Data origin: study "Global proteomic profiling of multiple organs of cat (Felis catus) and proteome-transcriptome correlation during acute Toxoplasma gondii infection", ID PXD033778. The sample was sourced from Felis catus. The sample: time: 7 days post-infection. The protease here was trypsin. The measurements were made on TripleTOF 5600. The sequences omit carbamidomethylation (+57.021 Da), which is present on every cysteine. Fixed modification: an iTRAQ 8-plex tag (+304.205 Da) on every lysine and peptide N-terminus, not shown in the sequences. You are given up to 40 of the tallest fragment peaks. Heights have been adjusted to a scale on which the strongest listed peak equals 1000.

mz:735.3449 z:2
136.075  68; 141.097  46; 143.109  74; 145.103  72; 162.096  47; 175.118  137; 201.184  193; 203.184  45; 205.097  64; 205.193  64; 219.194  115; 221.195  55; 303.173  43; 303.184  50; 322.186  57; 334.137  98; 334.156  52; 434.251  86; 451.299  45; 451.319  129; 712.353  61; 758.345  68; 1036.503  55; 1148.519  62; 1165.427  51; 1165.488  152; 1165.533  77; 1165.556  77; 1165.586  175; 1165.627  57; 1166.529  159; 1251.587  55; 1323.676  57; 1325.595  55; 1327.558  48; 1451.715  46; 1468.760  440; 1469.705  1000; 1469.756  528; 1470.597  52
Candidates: {"YEDYSGEFR": "90%"}
Matched intensity: 9%; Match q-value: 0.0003; Protein's organism: Felis catus; Residues the ladder does not order: Y1-D3, Y4-E7
Fragment ions:
136.075  68 imm. Y; 141.097  46 ?; 143.109  74 ?; 145.103  72 ?; 162.096  47 ?; 175.118  137 y1; 201.184  193 ?; 203.184  45 ?; 205.097  64 ?; 205.193  64 ?; 219.194  115 ?; 221.195  55 ?; 303.173  43 ?; 303.184  50 ?; 322.186  57 y2; 334.137  98 ?; 334.156  52 ?; 434.251  86 ?; 451.299  45 ?; 451.319  129 ?; 712.353  61 b3; 758.345  68 y6; 1036.503  55 ?; 1148.519  62 b7; 1165.427  51 ?; 1165.488  152 ?; 1165.533  77 ?; 1165.556  77 ?; 1165.586  175 ?; 1165.627  57 ?; 1166.529  159 ?; 1251.587  55 ?; 1323.676  57 ?; 1325.595  55 ?; 1327.558  48 ?; 1451.715  46 ?; 1468.760  440 ?; 1469.705  1000 ?; 1469.756  528 ?; 1470.597  52 ?